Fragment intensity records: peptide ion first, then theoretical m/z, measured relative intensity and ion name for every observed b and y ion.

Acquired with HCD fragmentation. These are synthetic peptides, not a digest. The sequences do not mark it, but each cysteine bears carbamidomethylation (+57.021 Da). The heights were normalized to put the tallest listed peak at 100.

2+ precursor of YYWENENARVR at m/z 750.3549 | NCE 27
  175.119; 100 = y1
  308.188; 6 = y5^2+
  327.134; 27 = b2
  429.731; 92 = y7^2+
  513.213; 8 = b3
  587.292; 70 = y9^2+
  615.369; 22 = y5
  668.823; 27 = y10^2+
  858.454; 12 = y7
  987.497; 14 = y8
  1173.576; 11 = y9
  1226.522; 22 = b9
  1325.591; 28 = b10

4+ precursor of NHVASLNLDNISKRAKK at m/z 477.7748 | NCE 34
  147.113; 23 = y1
  252.109; 81 = b2
  255.127; 3 = b5^2+
  275.208; 5 = y2
  311.669; 1 = b6^2+
  315.538; 1 = y8^3+
  346.245; 4 = y3
  351.178; 70 = b3
  353.880; 1 = y9^3+
  359.240; 12 = y6^2+
  368.690; 2 = b7^2+
  391.575; 4 = y10^3+
  415.782; 15 = y7^2+
  422.215; 48 = b4
  429.589; 2 = y11^3+
  472.804; 69 = y8^2+
  502.346; 9 = y4
  509.247; 96 = b5
  530.317; 100 = y9^2+
  586.859; 66 = y10^2+
  622.331; 16 = b6
  630.441; 7 = y5
  643.881; 57 = y11^2+
  717.473; 37 = y6
  736.374; 22 = b7
  743.939; 2 = y13^2+
  830.557; 5 = y7
  944.600; 5 = y8
  1059.627; 5 = y9

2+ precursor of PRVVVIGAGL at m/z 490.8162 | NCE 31
  132.102; 47 = y1
  189.123; 100 = y2
  254.161; 5 = b2
  260.160; 10 = y3
  276.187; 2 = b5^2+
  317.182; 9 = y4
  332.729; 4 = b6^2+
  353.230; 2 = b3
  361.240; 11 = b7^2+
  396.758; 3 = b8^2+
  430.266; 5 = y5
  452.298; 13 = b4
  551.366; 60 = b5
  664.450; 44 = b6
  721.472; 91 = b7
  792.509; 77 = b8
  849.531; 63 = b9

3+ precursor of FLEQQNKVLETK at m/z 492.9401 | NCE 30
  147.113; 23 = y1
  248.160; 47 = y2
  261.160; 20 = b2
  377.203; 8 = y3
  390.202; 3 = b3
  480.280; 5 = y8^2+
  490.287; 20 = y4
  518.261; 2 = b4
  544.309; 12 = y9^2+
  589.356; 15 = y5
  608.830; 100 = y10^2+
  665.372; 57 = y11^2+
  717.451; 5 = y6
  831.493; 8 = y7
  959.552; 12 = y8
  1087.611; 3 = y9

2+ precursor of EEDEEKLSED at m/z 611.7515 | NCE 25
  134.045; 100 = y1
  259.092; 67 = b2
  263.087; 52 = y2
  350.119; 53 = y3
  374.119; 26 = b3
  463.203; 26 = y4
  482.709; 22 = y8^2+
  503.162; 5 = b4
  545.233; 12 = b9^2+
  547.230; 5 = y9^2+
  591.298; 74 = y5
  632.205; 5 = b5
  720.341; 74 = y6
  760.300; 5 = b6
  849.384; 30 = y7
  873.384; 18 = b7
  960.416; 21 = b8
  964.411; 90 = y8
  1089.458; 11 = b9

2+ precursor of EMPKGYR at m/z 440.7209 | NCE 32
  175.119; 8 = y1
  261.090; 6 = b2
  262.153; 5 = y4^2+
  310.679; 100 = y5^2+
  338.182; 2 = y2
  376.200; 10 = y6^2+
  395.204; 45 = y3
  523.299; 29 = y4
  620.352; 92 = y5